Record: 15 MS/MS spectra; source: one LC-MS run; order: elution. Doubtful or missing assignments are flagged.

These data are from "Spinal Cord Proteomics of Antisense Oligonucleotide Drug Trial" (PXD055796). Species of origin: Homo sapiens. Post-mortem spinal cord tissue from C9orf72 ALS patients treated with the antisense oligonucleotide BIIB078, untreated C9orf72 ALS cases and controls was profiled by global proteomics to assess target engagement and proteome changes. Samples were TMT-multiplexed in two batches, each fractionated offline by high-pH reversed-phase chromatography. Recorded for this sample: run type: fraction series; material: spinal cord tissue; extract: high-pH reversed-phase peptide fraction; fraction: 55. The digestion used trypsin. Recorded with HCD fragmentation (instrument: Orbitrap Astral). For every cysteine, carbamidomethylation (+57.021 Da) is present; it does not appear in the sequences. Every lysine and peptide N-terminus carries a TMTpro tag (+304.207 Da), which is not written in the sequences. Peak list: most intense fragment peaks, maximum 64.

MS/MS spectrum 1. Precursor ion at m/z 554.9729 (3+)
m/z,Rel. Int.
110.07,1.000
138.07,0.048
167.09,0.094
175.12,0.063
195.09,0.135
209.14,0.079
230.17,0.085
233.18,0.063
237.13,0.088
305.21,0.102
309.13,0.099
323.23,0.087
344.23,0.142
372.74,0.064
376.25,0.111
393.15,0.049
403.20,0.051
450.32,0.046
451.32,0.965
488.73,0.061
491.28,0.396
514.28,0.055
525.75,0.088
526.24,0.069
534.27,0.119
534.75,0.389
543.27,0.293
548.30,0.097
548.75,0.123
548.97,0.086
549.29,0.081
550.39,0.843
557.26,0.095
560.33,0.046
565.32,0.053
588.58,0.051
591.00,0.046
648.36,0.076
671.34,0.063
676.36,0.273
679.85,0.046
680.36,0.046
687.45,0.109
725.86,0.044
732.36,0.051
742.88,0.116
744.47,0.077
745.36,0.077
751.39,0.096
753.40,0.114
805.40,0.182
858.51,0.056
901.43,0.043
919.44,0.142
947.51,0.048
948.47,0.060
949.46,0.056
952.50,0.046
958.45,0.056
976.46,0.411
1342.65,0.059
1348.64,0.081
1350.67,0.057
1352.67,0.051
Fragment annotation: y1 +K = 451.32, y2 +V = 550.39, y3 +H = 687.45, y3++ = 344.23, y4 +G = 744.47, y4++ = 372.74, y5 +N = 858.51, b1 +A = 376.25, b2 +N[Deamidated] = 491.28, b3 +G = 548.30, b4 +Q = 676.36, b5 +E = 805.40, b6 +N = 919.44, b7 +G = 976.46, b8++ +H = 557.26, b6-H2O = 901.43, b7-H2O = 958.45, b8-NH3++ = 548.75, a4 = 648.36, a7 = 948.47, parent-H2O+++ = 548.97, parent-NH3+++ = 549.29, internal GH-CO = 167.09, internal GH = 195.09, internal HV-CO = 209.14, internal HV = 237.13, internal NGH = 309.13, immonium H = 110.07, tag ion = 305.21
Interpretation: AN[Deamidated]GQENGHVK
Posterior probability: 99%
Lower-ranked matches: nothing close
Chemical formula: C58[13C]14H117N17[15N]4O23 | Calculated monoisotopic mass: 1661.8982 Da | Intensity explained: 68% | Cleavages seen: 9 of 9

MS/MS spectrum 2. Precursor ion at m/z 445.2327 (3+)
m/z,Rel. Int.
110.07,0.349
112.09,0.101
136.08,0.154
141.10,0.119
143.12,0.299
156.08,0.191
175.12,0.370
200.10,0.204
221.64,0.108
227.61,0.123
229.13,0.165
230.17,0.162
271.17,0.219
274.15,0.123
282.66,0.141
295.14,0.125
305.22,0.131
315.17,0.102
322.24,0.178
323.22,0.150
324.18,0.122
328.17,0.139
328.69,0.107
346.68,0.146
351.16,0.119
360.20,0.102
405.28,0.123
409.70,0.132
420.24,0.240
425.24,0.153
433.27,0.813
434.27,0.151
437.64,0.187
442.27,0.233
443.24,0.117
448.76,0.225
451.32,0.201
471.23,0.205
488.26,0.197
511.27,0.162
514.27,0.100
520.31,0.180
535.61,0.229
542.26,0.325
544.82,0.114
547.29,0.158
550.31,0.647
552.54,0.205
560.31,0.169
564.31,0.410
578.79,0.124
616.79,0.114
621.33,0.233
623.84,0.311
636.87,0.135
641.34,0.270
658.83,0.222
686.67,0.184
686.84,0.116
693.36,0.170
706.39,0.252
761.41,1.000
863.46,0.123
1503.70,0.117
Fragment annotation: y1 +R = 175.12, y3 +AN = 360.20, y4 +Q[Ammonia-loss] = 471.23, y5 +A = 542.26, y6 +V = 641.34, b1 +Q = 433.27, b2 +M = 564.31, b3 +E = 693.36, b5 +VA = 863.46, b2-NH3 = 547.29, a1 = 405.28, immonium R-NH3 = 112.09
Interpretation: QMEVAQ[Ammonia-loss]ANR
Posterior probability: 65%
Lower-ranked matches: another sequence or form (35%)

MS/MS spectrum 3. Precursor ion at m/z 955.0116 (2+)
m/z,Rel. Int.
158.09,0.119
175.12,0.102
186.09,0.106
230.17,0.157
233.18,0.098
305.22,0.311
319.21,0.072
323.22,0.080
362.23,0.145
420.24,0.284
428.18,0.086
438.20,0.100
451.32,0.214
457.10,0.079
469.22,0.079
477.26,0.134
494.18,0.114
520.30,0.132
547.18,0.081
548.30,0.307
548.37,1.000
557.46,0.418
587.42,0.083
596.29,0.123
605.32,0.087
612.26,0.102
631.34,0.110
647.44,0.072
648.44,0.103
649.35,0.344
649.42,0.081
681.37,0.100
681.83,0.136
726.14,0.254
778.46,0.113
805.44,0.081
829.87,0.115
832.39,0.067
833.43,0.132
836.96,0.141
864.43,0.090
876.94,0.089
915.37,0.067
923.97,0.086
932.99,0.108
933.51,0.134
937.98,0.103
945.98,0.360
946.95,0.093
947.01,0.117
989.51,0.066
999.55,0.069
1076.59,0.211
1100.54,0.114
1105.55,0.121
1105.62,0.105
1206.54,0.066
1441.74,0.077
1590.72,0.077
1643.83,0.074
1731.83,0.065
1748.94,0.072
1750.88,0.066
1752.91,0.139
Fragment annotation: y1 +K = 451.32, y2 +P = 548.37, y3 +T = 649.42, y4 +E = 778.46, y7 +PSN = 1076.59, y10++ +TPS = 681.37, b1 +D = 420.24, b2 +G = 477.26, b3 +A = 548.30, b4 +T = 649.35, b6 +PS = 833.43, b4-H2O = 631.34, a3 = 520.30, a6 = 805.44, internal PSPSNE = 612.26, tag ion = 305.22
Interpretation: DGATPSPSNETPK
Posterior probability: 99%
Lower-ranked matches: nothing close
Chemical formula: C69[13C]14H135N17[15N]4O29 | Calculated monoisotopic mass: 1908.0086 Da | Intensity explained: 40% | Cleavages seen: 9 of 12 | Peptide ends: one end was not made by the enzyme

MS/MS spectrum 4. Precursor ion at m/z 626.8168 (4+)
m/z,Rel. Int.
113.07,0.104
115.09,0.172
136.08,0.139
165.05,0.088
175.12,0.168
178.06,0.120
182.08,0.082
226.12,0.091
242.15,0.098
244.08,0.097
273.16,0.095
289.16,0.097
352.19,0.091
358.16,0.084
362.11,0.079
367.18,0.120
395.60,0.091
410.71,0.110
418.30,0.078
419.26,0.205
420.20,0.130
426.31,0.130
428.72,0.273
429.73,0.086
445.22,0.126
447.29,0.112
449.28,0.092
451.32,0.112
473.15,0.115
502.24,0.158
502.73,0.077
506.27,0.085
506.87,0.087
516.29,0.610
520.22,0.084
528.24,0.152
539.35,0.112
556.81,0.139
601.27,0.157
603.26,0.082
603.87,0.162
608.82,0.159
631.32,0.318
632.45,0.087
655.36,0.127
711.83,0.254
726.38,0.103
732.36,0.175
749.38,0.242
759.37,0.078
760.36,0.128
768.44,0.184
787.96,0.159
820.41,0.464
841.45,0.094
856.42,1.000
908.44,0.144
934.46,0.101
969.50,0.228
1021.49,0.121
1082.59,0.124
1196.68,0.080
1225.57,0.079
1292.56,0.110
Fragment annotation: y1 +R = 175.12, y2 +N = 289.16, y4 +QV = 516.29, y5 +N[Deamidated] = 631.32, y6 +Q = 759.37, y7 +P = 856.42, y7++ = 428.72, y8 +I = 969.50, y9 +I = 1082.59, b1 +N = 419.26, b4 +TND = 749.38, b5 +A = 820.41, b6 +N = 934.46, b7 +S = 1021.49, y7-NH3++ = 420.20, b4-NH3 = 732.36, b9-NH3 = 1292.56, internal PQ = 226.12, internal QI = 242.15, internal NSC = 362.11
Interpretation: NTNDANSCQIIIPQN[Deamidated]QVNR
Posterior probability: 98%
Lower-ranked matches: nothing close
Chemical formula: C96[13C]7H171N31[15N]2O37S | Calculated monoisotopic mass: 2503.2410 Da | Intensity explained: 48% | Cleavages seen: 13 of 18

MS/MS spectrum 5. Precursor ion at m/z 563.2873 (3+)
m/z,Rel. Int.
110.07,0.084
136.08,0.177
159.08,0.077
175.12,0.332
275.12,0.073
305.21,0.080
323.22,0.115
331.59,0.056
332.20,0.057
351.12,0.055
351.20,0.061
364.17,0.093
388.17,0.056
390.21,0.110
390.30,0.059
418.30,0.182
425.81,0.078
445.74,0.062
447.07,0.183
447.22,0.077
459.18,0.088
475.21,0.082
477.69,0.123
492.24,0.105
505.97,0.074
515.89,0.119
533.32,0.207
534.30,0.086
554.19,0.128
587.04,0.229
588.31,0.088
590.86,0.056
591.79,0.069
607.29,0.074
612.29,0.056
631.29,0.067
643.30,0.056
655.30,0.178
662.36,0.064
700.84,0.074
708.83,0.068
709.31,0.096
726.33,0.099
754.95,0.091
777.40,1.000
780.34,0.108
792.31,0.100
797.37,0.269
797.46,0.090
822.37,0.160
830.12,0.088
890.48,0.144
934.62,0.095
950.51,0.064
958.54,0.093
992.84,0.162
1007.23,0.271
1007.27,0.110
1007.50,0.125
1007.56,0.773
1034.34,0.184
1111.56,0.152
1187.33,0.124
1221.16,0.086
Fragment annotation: y1 +R = 175.12, b1 +L = 418.30, b2 +D = 533.32, b3 +E = 662.36, b4 +D = 777.40, b5 +L = 890.48, a1 = 390.30, immonium Y = 136.08, tag ion = 305.21
Interpretation: LDEDLAAYCRR isolated at M+2
Posterior probability: 90%
Lower-ranked matches: nothing close
Chemical formula: C65[13C]7H117N19[15N]2O23S | Calculated monoisotopic mass: 1684.8527 Da | Intensity explained: 26% | Cleavages seen: 6 of 10

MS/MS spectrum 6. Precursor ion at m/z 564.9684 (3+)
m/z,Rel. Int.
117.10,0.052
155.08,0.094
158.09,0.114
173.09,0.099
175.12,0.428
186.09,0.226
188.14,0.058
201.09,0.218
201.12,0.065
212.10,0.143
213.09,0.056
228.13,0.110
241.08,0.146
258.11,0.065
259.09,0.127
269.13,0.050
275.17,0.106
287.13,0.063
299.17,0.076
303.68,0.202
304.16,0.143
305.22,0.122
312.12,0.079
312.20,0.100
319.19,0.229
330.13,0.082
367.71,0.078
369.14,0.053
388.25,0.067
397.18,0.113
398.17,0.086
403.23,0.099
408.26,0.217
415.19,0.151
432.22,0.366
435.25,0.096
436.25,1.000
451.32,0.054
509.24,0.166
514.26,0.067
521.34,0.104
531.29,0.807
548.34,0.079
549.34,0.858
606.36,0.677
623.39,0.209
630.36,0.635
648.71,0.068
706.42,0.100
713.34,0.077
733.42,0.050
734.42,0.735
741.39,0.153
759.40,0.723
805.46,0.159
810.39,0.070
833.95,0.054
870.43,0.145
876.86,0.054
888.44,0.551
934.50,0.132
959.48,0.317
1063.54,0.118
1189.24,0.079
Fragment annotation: y1 +R = 175.12, y2 +E = 304.16, y3 +Q = 432.22, y4 +V = 531.29, y5 +V = 630.36, y6 +E = 759.40, y7 +E = 888.44, y8 +A = 959.48, b1 +M = 436.25, b2 +L = 549.34, b3 +G = 606.36, b4 +Q = 734.42, b5 +A = 805.46, b6 +E = 934.50, b7 +E = 1063.54, y1-NH3 = 158.09, y2-NH3 = 287.13, y3-NH3 = 415.19, y4-NH3 = 514.26, y6-H2O = 741.39, y7-H2O = 870.43, a1 = 408.26, a2 = 521.34, a4 = 706.42, internal AE-CO = 173.09, internal GQ = 186.09, internal AE = 201.09, internal VQ = 228.13, internal EE-H2O = 241.08, internal QE = 258.11, internal EE = 259.09, internal LGQ = 299.17, internal AEE-H2O = 312.12, internal AEE = 330.13, tag ion = 305.22
Interpretation: MLGQAEEVVQER
Posterior probability: 99%
Lower-ranked matches: nothing close
Chemical formula: C65[13C]7H122N18[15N]2O24S | Calculated monoisotopic mass: 1691.8837 Da | Intensity explained: 79% | Cleavages seen: 11 of 11 | Peptide ends: one end was not made by the enzyme

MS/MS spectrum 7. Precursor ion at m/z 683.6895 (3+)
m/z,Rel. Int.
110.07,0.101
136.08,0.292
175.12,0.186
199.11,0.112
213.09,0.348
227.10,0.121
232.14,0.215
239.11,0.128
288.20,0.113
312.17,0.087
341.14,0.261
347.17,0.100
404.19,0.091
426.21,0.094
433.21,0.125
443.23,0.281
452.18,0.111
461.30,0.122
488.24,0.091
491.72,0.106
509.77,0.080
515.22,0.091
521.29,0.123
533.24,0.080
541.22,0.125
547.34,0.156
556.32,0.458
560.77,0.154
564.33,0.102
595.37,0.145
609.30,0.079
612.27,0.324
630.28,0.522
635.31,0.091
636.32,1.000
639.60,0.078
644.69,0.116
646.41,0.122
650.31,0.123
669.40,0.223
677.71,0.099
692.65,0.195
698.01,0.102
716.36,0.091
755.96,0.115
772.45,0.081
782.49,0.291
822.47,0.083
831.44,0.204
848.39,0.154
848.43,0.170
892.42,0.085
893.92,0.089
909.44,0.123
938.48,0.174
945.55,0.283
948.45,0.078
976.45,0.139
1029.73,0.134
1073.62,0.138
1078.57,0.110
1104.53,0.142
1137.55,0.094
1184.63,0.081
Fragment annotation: y1 +R = 175.12, y4 +NT[Dehydrated]A = 443.23, y5 +L = 556.32, y6 +I = 669.40, y7 +L = 782.49, y8 +Y = 945.55, y9 +Q = 1073.62, b2 +SE = 521.29, b3 +D = 636.32, b5 +PD = 848.39, b6 +Q = 976.45, b7 +Q = 1104.53, y3-NH3 = 312.17, y4-NH3 = 426.21, y10-NH3 = 1184.63, a6 = 948.45, internal PDQ = 341.14, immonium Y = 136.08
Interpretation: SEDPDQQYLILNT[Dehydrated]AR
Posterior probability: 85%
Lower-ranked matches: another sequence or form (15%)
Chemical formula: C83[13C]7H142N22[15N]2O30 | Calculated monoisotopic mass: 2048.0499 Da | Intensity explained: 41% | Cleavages seen: 10 of 14

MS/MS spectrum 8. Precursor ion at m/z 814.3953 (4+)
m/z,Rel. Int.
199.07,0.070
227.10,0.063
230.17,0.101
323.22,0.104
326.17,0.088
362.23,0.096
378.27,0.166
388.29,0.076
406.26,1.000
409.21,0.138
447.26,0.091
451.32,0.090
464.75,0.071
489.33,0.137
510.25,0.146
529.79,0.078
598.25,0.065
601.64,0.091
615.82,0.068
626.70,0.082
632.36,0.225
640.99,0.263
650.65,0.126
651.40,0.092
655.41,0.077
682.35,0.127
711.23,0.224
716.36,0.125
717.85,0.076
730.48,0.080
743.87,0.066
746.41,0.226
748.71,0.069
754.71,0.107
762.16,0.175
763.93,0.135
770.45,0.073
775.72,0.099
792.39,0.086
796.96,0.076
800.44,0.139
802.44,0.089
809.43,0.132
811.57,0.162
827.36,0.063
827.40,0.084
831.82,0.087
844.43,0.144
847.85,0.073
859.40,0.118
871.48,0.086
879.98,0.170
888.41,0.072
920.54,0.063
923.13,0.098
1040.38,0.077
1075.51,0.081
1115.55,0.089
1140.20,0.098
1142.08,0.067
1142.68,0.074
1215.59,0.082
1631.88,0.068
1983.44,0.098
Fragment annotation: y7 = 716.36, y8 +Q = 844.43, y17++ = 859.40, b2 +IA = 489.33, b4 +PC = 746.41, y8-NH3 = 827.40
Interpretation: IAPCPSQDSLYSDPLDSTSAQAGEGVQR isolated at M+1
Posterior probability: 60%
Lower-ranked matches: another sequence or form (40%)

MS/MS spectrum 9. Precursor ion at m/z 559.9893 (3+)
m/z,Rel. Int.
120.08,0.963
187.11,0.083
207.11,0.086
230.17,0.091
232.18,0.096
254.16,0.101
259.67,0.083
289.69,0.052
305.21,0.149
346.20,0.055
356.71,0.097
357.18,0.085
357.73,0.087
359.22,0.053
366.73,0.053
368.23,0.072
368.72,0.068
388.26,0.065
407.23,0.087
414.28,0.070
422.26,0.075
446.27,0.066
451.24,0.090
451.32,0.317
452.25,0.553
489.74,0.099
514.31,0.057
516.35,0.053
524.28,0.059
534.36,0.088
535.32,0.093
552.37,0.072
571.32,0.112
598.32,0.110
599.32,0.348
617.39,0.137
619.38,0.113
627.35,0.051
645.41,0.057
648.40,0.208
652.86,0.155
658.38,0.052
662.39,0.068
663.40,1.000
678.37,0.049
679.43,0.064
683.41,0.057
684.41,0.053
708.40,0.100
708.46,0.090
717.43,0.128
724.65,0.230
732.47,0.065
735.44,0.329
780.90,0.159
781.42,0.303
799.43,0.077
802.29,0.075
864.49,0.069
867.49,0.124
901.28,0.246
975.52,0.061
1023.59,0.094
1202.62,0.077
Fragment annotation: y1 +K = 451.32, y2 +T = 552.37, y4++ +PT[Dehydrated] = 366.73, b1 +M[Oxidation] = 452.25, b2 +F = 599.32, b4 +LS = 799.43, y2-H2O = 534.36, y3-H2O = 617.39, y4-H2O++ = 357.73, b2-CH4SO = 535.32, b3-CH4SO = 648.40, b4-H2O = 781.42, a2 = 571.32, a3 = 684.41, immonium F = 120.08, tag ion = 305.21
Interpretation: M[Oxidation]FLSFPT[Dehydrated]TK
Posterior probability: 60%
Lower-ranked matches: M[Oxidation]FLSFPTT[Dehydrated]K (30%)
Positional isomers that this scan does not fully resolve.

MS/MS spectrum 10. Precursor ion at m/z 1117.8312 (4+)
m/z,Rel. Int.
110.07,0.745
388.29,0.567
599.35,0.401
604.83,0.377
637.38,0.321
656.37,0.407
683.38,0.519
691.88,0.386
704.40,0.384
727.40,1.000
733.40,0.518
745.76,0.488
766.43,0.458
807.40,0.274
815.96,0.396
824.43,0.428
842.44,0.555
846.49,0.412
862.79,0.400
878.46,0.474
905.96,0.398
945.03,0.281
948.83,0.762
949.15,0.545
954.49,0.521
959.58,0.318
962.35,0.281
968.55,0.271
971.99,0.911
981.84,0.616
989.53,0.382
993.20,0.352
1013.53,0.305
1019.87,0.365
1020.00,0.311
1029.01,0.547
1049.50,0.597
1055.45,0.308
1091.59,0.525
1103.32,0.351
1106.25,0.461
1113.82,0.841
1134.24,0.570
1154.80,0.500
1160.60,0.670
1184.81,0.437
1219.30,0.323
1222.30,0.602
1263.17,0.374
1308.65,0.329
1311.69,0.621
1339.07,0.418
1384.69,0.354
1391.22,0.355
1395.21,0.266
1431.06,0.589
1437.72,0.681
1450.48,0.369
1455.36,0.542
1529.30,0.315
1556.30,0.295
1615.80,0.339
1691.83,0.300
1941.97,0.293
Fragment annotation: y3 +GEK = 637.38, y4 +E = 766.43, y6 +GM = 954.49, y18++ = 1263.17, b4 = 733.40, b5 +L = 846.49, b6 +I = 959.58, b9++ +QHS = 656.37, b10++ +A = 691.88, b11++ +A = 727.40, b13++ +ET = 842.44, b16++ +SGD = 971.99, b22+++ = 948.83, b23+++ +V = 981.84, b27+++ = 1134.24, y19-H2O++ = 1311.69, b10-NH3++ = 683.38, b15-NH3++ = 905.96, immonium H = 110.07
Interpretation: GEEILIQHSAAETSGDAGEKPDVLSQELGMEGEK isolated at M+1
Posterior probability: 90%
Lower-ranked matches: nothing close
Chemical formula: C172[13C]21H315N43[15N]6O68S | Calculated monoisotopic mass: 4466.2944 Da | Intensity explained: 36% | Cleavages seen: 14 of 33

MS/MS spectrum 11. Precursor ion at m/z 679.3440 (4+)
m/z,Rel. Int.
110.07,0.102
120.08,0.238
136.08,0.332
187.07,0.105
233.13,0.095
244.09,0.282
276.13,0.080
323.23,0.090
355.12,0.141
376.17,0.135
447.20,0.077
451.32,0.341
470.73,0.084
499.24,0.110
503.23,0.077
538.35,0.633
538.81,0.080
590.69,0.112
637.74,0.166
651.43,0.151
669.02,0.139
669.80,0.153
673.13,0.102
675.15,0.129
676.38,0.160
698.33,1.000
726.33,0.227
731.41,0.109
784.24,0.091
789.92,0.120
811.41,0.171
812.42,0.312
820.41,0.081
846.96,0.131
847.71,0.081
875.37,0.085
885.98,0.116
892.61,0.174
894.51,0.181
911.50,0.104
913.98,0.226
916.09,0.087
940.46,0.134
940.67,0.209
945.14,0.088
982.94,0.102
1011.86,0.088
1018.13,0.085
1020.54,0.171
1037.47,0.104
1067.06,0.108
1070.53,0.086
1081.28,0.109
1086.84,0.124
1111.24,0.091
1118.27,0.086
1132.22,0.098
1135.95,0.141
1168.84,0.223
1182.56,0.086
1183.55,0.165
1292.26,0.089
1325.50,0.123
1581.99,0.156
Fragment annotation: y1 +K = 451.32, y2 +S = 538.35, y3 +L = 651.43, y5 +NE = 894.51, b3 +YDD = 698.33, b4 +I = 811.41, b5 +E = 940.46, b8 +GAN = 1182.56, immonium F = 120.08, immonium Y = 136.08, b4 isotope = 812.42
Interpretation: YDDIEGANYFQQANELSK isolated at M+1
Posterior probability: 70%
Lower-ranked matches: YDDIEGAN[Deamidated]YFQQANELSK (15%); another sequence or form (15%)
Either deamidation, or the instrument picked a heavier isotope.

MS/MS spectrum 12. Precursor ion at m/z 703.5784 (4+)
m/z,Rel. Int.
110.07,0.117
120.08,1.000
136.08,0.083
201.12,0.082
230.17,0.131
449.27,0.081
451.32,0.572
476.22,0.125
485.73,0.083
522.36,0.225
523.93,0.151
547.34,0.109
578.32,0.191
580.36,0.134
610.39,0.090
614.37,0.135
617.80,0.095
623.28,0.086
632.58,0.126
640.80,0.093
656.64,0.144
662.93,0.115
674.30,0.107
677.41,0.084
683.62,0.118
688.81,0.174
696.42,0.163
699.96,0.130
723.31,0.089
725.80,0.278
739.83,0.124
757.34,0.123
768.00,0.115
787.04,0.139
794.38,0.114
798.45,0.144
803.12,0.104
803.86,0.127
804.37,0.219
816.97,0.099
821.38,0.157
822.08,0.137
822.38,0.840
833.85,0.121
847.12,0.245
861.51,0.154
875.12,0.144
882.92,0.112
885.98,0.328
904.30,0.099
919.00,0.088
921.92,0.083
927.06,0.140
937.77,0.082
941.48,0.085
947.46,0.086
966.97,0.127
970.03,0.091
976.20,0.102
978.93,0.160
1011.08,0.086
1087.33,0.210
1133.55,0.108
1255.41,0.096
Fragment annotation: y1 +K = 451.32, y2 +A = 522.36, y4 +SS = 696.42, y11++ = 757.34, y14++ +ESL = 921.92, b2 +SG = 449.27, b3 +E = 578.32, b5 +ED = 822.38, b5-H2O = 804.37, parent+++ = 937.77, immonium F = 120.08
Interpretation: SGEEDFESLASQFSDCSSAK, carrying a sodium ion in place of a proton (+21.982 Da) at an undetermined site
Posterior probability: 40%
Lower-ranked matches: another sequence or form (60%)

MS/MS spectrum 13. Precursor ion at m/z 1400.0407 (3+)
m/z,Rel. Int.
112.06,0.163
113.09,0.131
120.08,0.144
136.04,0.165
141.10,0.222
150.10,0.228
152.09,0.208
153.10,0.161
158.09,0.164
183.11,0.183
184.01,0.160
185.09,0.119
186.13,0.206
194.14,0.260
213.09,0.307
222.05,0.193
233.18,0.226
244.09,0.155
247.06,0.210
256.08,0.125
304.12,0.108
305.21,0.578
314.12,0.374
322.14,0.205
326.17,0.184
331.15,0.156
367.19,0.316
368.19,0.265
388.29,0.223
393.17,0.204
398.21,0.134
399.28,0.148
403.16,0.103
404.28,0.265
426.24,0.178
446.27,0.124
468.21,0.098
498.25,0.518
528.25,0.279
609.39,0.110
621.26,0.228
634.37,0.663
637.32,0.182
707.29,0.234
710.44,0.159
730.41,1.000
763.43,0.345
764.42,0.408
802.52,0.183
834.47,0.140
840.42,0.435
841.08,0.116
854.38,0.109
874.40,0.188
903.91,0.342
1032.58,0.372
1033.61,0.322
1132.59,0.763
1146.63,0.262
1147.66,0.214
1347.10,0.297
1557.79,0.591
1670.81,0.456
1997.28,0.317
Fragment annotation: y3 +GTK = 609.39, y4 +T = 710.44, y12 = 1670.81, b1 +V = 404.28, b3 +TE = 634.37, b4 +E = 763.43, b7 +VVA = 1032.58, b8 +N = 1146.63, y8-H2O = 1147.66, tag ion = 305.21, b4 isotope = 764.42
Interpretation: VTEEVVANMPEGLTPDLVQEACESELNEVTGTK isolated at M+1
Posterior probability: 85%
Lower-ranked matches: another sequence or form (15%)
Chemical formula: C166[13C]14H296N40[15N]4O65S2 | Calculated monoisotopic mass: 4196.1002 Da | Intensity explained: 23% | Cleavages seen: 8 of 32

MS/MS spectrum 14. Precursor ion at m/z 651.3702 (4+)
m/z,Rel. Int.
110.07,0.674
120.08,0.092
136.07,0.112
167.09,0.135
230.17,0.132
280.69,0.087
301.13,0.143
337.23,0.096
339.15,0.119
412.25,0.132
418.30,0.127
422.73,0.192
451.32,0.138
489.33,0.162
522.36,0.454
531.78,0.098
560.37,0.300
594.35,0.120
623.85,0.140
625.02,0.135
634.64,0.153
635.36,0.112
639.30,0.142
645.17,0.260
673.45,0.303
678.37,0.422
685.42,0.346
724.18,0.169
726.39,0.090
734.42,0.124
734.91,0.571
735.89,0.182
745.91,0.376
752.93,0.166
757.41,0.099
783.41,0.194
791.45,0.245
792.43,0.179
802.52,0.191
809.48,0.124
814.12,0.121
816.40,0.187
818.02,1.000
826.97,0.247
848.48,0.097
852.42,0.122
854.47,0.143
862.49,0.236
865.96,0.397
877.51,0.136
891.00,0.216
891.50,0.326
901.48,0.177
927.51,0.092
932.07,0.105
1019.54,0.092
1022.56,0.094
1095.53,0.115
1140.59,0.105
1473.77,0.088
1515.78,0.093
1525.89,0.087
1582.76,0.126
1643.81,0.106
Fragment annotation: no ion series assigned
Interpretation: unknown

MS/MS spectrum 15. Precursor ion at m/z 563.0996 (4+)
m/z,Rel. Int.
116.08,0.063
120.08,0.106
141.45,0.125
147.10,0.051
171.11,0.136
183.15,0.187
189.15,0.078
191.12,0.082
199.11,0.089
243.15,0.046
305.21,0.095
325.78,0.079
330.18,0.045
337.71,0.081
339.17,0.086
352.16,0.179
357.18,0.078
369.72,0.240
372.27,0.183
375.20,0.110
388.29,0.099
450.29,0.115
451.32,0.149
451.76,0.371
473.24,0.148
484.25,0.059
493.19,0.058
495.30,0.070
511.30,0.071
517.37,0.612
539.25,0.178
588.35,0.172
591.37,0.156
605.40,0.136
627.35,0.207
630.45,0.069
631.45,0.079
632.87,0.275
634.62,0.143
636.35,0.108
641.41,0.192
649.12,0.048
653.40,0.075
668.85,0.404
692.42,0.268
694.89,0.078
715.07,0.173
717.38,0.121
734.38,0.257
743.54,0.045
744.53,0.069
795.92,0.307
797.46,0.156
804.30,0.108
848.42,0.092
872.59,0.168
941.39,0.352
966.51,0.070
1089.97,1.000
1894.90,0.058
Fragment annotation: y1 +K = 451.32, y3 +GT[Dehydrated] = 591.37, y4 +T = 692.42, y9++ = 632.87, b2 +LV = 517.37, b3 +L = 630.45, b4 +L = 743.54, b5 +E = 872.59, y4-H2O++ = 337.71, internal ELN-H2O = 339.17, internal ELN = 357.18, internal LNF = 375.20, immonium F = 120.08, tag ion = 305.21
Interpretation: LVLLELNFLPTTGT[Dehydrated]K
Posterior probability: 80%
Lower-ranked matches: LVLLELNFLPTT[Dehydrated]GTK (5%); another sequence or form (15%)
Positional isomers that this scan does not fully resolve.